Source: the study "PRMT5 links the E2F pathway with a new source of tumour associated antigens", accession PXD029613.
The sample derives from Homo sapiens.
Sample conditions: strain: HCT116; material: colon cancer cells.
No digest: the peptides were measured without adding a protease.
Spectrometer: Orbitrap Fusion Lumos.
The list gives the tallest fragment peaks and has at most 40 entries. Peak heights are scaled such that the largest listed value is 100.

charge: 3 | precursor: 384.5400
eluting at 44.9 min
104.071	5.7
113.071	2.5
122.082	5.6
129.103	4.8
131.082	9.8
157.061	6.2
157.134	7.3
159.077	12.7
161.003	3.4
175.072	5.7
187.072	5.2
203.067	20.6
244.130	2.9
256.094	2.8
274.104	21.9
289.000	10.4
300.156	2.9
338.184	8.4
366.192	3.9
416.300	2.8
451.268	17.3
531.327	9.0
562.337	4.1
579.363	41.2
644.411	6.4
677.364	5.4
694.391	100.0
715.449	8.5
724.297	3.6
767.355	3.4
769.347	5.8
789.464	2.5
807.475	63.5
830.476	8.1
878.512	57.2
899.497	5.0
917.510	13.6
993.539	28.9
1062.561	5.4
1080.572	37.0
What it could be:
  ASDALDKIRY (almost certain)
Calculated monoisotopic mass: 1150.5982 Da | Mass error: -0.1 ppm | Bonds covered: 8 of 9 | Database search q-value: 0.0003 | Order not fixed by the main ion series: R9-Y10
Labelled peaks:
338.184 y2
451.268 y3
579.363 y4
694.391 y5
807.475 y6
878.512 y7
993.539 y8
1080.572 y9
159.077 b2
274.104 b3
562.337 y4-17
677.364 y5-17
789.464 y6-18
1062.561 y9-18
256.094 b3-18
131.082 a2
175.072 int SD-28
187.072 int DA
203.067 int SD
244.130 int DK
300.156 int DAL